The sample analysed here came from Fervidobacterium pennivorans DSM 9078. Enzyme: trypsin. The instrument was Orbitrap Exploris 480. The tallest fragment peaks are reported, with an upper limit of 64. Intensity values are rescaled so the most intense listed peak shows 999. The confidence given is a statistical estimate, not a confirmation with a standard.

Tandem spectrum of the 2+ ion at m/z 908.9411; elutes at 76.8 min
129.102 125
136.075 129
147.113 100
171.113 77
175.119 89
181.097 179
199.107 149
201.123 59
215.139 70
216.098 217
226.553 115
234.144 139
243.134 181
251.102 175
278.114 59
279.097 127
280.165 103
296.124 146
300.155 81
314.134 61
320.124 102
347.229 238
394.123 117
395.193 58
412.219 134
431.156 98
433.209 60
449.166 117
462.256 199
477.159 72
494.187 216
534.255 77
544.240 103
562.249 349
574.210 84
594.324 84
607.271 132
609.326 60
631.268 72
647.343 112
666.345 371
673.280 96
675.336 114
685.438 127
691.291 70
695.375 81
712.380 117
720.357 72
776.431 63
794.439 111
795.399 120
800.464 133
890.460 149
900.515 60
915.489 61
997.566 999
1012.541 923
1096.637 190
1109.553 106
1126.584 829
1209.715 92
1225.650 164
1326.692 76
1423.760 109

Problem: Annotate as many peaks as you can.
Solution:
ion	m/z
y1	175.12
y6	685.44
y7	800.46
y8	915.49
y9	1012.54
y10	1126.58
y11	1225.65
y12	1326.69
y13	1423.76
y13++	712.38
b2	279.10
b3	394.12
b6	691.29
y10-NH3	1109.55
b5-H2O	574.21
b6-H2O	673.28
a2	251.10
DPT-H2O internal	296.12
DPT internal	314.13
PTVN internal	412.22
Y immonium	136.08

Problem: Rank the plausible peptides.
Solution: {"DYDPTVNPDDVNLALR": "almost certain, 99%"}

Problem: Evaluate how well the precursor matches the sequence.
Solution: Theory gives m/z 908.9392; the error is then +2.1 ppm.

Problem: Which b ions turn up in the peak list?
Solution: b2, b3 and b6.

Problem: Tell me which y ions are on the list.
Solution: y1, y6, y7, y8, y9, y10, y11, y12 and y13.